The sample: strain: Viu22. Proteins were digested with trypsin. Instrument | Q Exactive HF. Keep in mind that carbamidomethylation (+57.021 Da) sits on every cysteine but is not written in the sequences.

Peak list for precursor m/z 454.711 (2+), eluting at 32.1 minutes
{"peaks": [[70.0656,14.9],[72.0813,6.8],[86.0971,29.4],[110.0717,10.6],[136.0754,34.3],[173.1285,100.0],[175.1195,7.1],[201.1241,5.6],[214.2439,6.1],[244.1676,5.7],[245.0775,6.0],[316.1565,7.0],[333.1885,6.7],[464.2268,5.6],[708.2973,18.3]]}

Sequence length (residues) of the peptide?
Residue count: 8.

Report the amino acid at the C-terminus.
R (arginine).

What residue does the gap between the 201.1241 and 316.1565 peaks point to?
For a gap of 115.0324, the match is aspartate (D), with residue mass 115.0269.

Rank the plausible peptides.
SLDEMASR
Posterior probability: 0.99
Also possible: none

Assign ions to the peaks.
- imm. L/I, 86.0971
- a(2), 173.1285
- y(1), 175.1195
- b(2), 201.1241
- int DE, 245.0775
- b(3), 316.1565
- y(3), 333.1885
- y(4), 464.2268
- y(6), 708.2973

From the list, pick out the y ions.
y1, y3, y4 and y6.

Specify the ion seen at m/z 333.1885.
Peak at m/z 333.1885, assigned y(3): the last 3 residues (ASR), charge 1+.

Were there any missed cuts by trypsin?
None were missed.

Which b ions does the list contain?
b2 and b3.